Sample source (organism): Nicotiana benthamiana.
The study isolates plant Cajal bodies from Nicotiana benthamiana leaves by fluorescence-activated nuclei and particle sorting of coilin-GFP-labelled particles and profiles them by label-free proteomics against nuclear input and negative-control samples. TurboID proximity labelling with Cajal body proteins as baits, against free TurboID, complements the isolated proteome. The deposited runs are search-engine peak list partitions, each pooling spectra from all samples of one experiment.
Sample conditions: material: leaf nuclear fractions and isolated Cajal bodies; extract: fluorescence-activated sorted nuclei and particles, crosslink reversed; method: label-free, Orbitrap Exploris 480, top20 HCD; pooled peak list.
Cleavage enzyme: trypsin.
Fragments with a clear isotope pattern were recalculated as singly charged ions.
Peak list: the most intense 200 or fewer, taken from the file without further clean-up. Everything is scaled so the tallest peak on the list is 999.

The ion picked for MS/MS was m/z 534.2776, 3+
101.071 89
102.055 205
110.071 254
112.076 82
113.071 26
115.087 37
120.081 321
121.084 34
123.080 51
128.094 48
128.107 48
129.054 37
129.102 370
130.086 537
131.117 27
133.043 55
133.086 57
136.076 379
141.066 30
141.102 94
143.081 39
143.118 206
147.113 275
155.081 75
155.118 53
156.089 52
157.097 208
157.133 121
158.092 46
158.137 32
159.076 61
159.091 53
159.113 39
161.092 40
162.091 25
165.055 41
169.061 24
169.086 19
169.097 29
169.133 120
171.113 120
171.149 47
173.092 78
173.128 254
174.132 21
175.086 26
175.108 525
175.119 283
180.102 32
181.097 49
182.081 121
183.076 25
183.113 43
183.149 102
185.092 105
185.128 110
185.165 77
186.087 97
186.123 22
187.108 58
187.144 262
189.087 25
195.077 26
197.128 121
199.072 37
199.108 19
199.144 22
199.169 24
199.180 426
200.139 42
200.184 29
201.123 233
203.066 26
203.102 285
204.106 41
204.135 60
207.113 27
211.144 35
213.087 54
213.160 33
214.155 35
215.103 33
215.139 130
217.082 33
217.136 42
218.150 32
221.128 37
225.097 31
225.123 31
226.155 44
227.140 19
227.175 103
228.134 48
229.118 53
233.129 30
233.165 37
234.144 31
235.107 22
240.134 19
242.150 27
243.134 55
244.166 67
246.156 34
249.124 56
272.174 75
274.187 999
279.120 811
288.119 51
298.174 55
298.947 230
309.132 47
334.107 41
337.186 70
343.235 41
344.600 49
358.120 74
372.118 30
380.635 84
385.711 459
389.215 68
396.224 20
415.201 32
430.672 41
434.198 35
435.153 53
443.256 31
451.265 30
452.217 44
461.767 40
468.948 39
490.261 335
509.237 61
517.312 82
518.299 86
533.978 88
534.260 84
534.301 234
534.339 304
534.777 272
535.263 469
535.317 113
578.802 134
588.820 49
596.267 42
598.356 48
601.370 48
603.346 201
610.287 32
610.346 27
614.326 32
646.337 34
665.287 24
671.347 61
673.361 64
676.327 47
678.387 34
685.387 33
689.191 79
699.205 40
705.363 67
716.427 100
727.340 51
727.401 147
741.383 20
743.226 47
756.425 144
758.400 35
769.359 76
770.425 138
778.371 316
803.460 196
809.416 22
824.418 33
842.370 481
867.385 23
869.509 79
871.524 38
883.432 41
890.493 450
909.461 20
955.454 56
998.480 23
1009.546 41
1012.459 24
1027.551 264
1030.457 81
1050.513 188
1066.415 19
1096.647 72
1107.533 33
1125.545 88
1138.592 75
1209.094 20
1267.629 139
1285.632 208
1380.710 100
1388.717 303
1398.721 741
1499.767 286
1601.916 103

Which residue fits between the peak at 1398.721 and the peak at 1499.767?
Peak-to-peak difference 101.046; matches threonine (T), residue mass 101.048.

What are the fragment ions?
- 175.12: y1
- 274.19: y2
- 389.22: y3
- 490.26: y4
- 603.35: y5
- 716.43: y6
- 803.46: y7
- 890.49: y8
- 1027.55: y9
- 578.80: y10++
- 1285.63: y11
- 1398.72: y12
- 1499.77: y13
- 203.10: b2
- 998.48: b9
- 158.09: y1-NH3
- 1009.55: y9-H2O
- 1138.59: y10-H2O
- 1267.63: y11-H2O
- 1380.71: y12-H2O
- 741.38: y13-H2O++
- 185.09: b2-H2O
- 298.17: b3-H2O
- 867.39: b8-H2O
- 434.20: b8-H2O++
- 175.11: a2
- 509.24: int. LEEH
- 102.06: imm E
- 110.07: imm H
- 204.11: b2 isotope

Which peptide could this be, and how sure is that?
TTLEEHSSLITDVR
Match confidence: 99%

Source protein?
Transcriptional corepressor LEUNIG isoform X1 (LOC104235190, A0A1U7XC17, Nicotiana sylvestris), residues 656 to 669; number of other genes with the same peptide: 2.

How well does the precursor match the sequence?
Calc. m/z 534.2774, error +0.3 ppm.

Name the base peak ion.
The peak at m/z 274.187 is assigned to y2, which represents the last 2 residues (VR), charge 1+.

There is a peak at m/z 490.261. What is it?
The signal at m/z 490.261 corresponds to y4, namely the last 4 residues (TDVR), charge 1+.